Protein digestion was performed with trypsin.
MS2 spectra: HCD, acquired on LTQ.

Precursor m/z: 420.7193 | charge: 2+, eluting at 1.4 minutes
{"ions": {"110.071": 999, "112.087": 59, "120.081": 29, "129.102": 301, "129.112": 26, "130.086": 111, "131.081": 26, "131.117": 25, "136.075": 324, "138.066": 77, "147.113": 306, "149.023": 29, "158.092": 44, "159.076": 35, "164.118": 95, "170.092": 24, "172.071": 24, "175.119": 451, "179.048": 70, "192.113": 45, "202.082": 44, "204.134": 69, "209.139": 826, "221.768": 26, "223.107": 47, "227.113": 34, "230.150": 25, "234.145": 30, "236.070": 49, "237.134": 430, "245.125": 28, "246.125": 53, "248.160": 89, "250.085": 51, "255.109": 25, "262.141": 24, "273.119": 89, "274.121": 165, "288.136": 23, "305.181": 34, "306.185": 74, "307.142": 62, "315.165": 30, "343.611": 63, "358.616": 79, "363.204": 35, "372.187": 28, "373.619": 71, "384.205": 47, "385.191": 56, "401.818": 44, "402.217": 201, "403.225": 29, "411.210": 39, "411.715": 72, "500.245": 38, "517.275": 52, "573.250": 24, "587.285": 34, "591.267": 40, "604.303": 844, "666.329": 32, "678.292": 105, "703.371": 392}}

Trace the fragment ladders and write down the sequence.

Precursor neutral mass is 839.424 Da (m/z 420.7193, charge state 2+).

Starting from water plus a proton (19.018), the y series reads from the C-terminus:
y1 175.119: +156.101 = R
y3 403.225: +228.106 = maybe D + L/I, or E + V, or M + P; order not shown
y4 517.275: +114.050 = N
y5 604.303: +87.028 = S
y6 703.371: +99.068 = V
From: last y ion; to: whole peptide (MH+); difference: 137.06 = H

Together the steps give HVSN<228.106>R, with each open stretch written as its mass.

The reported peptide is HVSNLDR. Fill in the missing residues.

228.106: LD, 228.111 by calculation
The peptide's calculated mass is 839.425 Da.

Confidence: 99%
Peaks accounted for: 110.07 = H immonium, 112.09 = R-NH3 immonium, 129.11 = R immonium, 158.09 = y1-NH3, 175.12 = y1, 202.08 = int. SN, 209.14 = a2, 237.13 = b2, 273.12 = y2-NH3, 315.17 = int. SNL, 403.23 = y3, 411.72 = precursor-H2O++, 500.25 = y4-NH3, 517.28 = y4, 604.30 = y5, 703.37 = y6